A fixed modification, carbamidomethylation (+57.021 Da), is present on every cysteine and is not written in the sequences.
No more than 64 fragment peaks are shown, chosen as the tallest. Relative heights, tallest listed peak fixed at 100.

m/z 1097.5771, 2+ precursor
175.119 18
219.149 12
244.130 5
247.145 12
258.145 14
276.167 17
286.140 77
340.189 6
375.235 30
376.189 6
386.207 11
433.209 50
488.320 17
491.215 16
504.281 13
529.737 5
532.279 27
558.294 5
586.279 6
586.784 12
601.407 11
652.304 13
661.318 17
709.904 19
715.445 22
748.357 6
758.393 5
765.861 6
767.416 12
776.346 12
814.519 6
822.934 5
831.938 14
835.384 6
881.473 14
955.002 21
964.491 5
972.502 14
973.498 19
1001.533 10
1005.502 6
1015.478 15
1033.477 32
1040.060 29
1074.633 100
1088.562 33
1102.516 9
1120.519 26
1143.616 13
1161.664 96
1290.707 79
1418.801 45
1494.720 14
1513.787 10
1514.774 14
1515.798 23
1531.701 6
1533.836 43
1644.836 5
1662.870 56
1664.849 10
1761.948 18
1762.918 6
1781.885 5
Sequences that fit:
1. DGIFVEDKESPYVNLIVTR | 99%
PTMs: none
Formula: C99H156N24O32
Calculated monoisotopic mass: 2193.1317 Da
Matched intensity: 82%
Bonds covered: 16 of 18
Protein match: D-methionine-binding lipoprotein MetQ (metQ, P28635)
Location: 216-234
Protein's organism: Escherichia coli
Observed mass: 2193.140 Da
Order not fixed by the main ion series: G2-I3, P11-Y12
Peak identities: 175.119 = y1, 276.167 = y2, 375.235 = y3, 488.320 = y4, 601.407 = y5, 715.445 = y6, 814.519 = y7, 1074.633 = y9, 1161.664 = y10, 1290.707 = y11, 1418.801 = y12, 709.904 = y12(2+), 1533.836 = y13, 767.416 = y13(2+), 1662.870 = y14, 831.938 = y14(2+), 1761.948 = y15, 881.473 = y15(2+), 955.002 = y16(2+), 1040.060 = y18(2+), 286.140 = b3, 433.209 = b4, 532.279 = b5, 661.318 = b6, 776.346 = b7, 1033.477 = b9, 1120.519 = b10, 822.934 = y14-H2O(2+), 1015.478 = b9-H2O, 1102.516 = b10-H2O, 258.145 = a3, 504.281 = a5, 748.357 = a7, 1088.562 = parent-H2O(2+), 219.149 = internal-FV-CO, 244.130 = internal-DK, 247.145 = internal-FV, 376.189 = internal-FVE, 491.215 = internal-FVED

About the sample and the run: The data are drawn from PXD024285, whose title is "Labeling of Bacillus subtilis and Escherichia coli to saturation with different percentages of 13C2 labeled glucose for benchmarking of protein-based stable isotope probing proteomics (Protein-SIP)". The study covers Escherichia coli and Bacillus subtilis subsp. subtilis 6051-HGW. Cell pellets lysed in SDS/DTT buffer at 95 °C, FASP tryptic digestion; 400-800 ng peptides on C18 precolumn and 50 cm PepMap C18 column, 140 min gradient, Q Exactive Plus, MS1 resolution 70,000, data-dependent MS/MS. Experimental condition: strain: K12; material: cells; medium: M9 minimal medium with glucose; treatment: glucose-2-13C labeling; dose: 0% 13C2 glucose (natural abundance). Protein digestion was performed with trypsin. The instrument in this experiment was Q Exactive Plus; ions were fragmented by HCD.